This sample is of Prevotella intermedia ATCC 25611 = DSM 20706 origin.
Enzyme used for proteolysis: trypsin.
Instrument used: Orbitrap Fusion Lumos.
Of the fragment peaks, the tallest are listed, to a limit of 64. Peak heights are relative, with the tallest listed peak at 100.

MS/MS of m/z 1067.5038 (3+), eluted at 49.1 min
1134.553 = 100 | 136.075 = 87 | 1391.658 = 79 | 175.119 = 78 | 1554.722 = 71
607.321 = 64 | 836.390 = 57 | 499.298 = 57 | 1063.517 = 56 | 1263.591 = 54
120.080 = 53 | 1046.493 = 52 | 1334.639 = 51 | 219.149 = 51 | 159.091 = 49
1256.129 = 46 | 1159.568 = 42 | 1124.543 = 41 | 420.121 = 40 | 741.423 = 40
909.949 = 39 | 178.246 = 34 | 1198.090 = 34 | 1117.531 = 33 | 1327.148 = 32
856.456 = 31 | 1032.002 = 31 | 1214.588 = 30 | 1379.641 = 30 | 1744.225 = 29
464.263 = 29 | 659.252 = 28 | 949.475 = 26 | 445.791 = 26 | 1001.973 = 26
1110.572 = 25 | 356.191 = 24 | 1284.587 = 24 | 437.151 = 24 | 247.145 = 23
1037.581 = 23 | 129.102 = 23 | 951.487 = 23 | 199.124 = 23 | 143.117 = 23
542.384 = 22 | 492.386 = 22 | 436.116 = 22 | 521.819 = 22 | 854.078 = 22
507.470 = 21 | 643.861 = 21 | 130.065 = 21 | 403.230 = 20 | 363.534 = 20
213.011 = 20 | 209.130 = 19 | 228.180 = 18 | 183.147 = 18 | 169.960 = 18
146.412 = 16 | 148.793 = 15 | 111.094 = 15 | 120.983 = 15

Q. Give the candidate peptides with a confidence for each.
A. FVNAENNKELWDSVYGAEANINDE[Methyl]AAFR
Probability correct: 90%

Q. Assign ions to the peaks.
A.
1134.553,y(10)
136.075,immonium Y
1391.658,y(13)
175.119,y(1)
1554.722,y(14)
607.321,y(5)
836.390,y(7)
1063.517,y(9)
1263.591,y(11)
120.080,immonium F
1046.493,b(9)
1334.639,y(12)
219.149,a(2)
159.091,immonium W
1159.568,b(10)
1117.531,y(10)-NH3
464.263,y(4)
949.475,y(8)
247.145,b(2)